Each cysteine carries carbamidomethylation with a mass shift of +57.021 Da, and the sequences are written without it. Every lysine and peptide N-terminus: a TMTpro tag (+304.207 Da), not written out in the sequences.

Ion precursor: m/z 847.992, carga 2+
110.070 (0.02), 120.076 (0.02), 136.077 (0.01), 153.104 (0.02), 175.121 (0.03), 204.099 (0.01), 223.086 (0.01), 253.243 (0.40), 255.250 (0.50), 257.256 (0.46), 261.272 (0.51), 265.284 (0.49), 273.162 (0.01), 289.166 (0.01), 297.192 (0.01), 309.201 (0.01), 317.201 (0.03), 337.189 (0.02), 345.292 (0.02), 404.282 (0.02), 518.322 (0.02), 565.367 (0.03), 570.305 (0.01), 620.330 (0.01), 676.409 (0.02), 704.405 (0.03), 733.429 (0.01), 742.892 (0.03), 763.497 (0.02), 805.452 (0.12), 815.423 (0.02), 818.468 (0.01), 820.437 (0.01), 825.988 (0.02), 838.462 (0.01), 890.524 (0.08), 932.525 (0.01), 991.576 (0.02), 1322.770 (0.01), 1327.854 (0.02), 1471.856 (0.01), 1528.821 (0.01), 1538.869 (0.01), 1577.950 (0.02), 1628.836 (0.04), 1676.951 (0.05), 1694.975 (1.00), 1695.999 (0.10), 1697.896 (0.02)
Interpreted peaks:
ion	m/z
p	1694.98
b4	805.45
y5	890.52
b3	704.41
y2	565.37
b1	404.28
y6	991.58
a3	676.41
b2	518.32
Ranked matches:
- VNWTPEVNK, very likely
Modifications: only the fixed ones; Molecular formula: C65[13C]14H125N15[15N]4O21; Calculated monoisotopic mass: 1693.9649 Da; Bond coverage: 5 of 8; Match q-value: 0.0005; Precursor neutral mass: 1693.969 Da; Residues whose order the peaks leave open: P5-V7, N8-K9

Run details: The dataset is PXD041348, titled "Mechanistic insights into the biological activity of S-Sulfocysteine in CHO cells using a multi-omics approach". This sample is of Cricetulus griseus origin. Experimental condition: run type: fraction series; strain: CHO-K1 GS; material: cells; extract: tryptic peptides, high pH reversed-phase fraction; fraction: fraction 3. The digest was prepared with trypsin. Data were collected on timsTOF Pro.